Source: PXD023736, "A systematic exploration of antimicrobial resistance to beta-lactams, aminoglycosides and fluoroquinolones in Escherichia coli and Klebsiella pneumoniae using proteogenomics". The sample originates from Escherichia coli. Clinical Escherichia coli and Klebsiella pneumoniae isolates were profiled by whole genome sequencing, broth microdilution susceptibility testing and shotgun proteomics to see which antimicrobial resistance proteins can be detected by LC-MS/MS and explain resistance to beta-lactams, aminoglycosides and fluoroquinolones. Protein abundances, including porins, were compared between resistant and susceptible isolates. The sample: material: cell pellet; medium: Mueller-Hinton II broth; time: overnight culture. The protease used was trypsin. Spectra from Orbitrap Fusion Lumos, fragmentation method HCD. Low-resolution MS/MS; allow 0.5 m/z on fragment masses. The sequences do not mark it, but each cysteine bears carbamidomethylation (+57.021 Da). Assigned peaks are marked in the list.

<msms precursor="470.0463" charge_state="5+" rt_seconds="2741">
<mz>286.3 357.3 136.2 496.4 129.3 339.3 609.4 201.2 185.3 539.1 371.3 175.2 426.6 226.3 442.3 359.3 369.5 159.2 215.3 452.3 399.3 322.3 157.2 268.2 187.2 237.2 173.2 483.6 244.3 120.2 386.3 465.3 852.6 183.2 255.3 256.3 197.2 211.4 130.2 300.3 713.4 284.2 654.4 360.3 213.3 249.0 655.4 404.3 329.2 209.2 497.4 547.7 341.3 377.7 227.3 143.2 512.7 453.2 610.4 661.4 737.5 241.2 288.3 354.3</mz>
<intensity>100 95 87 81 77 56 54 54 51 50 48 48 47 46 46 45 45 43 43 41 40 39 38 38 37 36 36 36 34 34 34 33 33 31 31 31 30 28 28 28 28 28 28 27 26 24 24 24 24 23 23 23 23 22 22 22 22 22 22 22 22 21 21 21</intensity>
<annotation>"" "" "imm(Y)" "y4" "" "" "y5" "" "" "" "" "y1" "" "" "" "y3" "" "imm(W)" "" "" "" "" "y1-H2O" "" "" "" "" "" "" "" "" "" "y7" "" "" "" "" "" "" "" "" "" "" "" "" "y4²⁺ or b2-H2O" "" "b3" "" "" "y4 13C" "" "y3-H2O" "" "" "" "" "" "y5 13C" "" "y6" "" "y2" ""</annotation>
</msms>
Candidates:
1. EHHWVTYAEVEIDKLHALR, probability 99%
PTMs: none; Mass error: +1.5 ppm; Share of listed intensity explained: 25%; Bond coverage: 8 of 18; Protein: Dihydroneopterin triphosphate 2'-epimerase (folX, P0AC21); Position in protein: 89-107; Species: Escherichia coli; Measured neutral mass: 2345.195 Da; Residues the ladder does not order: E1-H3, W4-I12